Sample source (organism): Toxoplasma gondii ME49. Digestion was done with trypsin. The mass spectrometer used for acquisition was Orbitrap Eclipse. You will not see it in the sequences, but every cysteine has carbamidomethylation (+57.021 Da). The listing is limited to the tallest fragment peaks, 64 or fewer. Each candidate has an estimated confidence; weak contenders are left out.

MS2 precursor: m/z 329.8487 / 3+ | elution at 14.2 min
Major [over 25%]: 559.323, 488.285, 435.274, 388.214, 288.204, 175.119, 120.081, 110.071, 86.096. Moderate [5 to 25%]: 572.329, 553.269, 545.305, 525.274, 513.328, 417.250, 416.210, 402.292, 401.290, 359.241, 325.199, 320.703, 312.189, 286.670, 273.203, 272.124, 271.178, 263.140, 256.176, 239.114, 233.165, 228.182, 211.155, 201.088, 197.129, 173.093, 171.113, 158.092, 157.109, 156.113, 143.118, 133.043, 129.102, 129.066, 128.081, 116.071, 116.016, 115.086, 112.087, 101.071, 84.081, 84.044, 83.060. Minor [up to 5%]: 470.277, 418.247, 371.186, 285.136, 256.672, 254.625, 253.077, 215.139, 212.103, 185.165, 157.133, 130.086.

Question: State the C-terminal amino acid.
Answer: The residue is arginine (R).

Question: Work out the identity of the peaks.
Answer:
y1+	175.12
y2+	288.20
y3+	435.27
y4+	572.33
y4++	286.67
b2+	256.18
b3+	416.21
b4+	553.27
y1-H2O+	157.11
y1-NH3+	158.09
y2-NH3+	271.18
y3-NH3+	418.25
b2-NH3++	120.08
a2+	228.18
a3+	388.21
a4+	525.27
internal-HF	285.14
imm(L/I)	86.10
imm(H)	110.07
imm(R-NH3)	112.09
imm(C(cam))	133.04

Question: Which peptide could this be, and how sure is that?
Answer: RVCHFIR
Chance of being right: 99%
Other candidates: none close

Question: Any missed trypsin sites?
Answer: 1: after R1.

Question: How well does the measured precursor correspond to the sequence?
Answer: Using the theoretical m/z of 329.8484, one obtains an error of +1.0 ppm.

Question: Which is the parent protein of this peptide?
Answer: Eukaryotic initiation factor-3 subunit 10, putative (TGME49_201680, S8GP08), residues 733 to 739.

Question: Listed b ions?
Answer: b2, b3 and b4.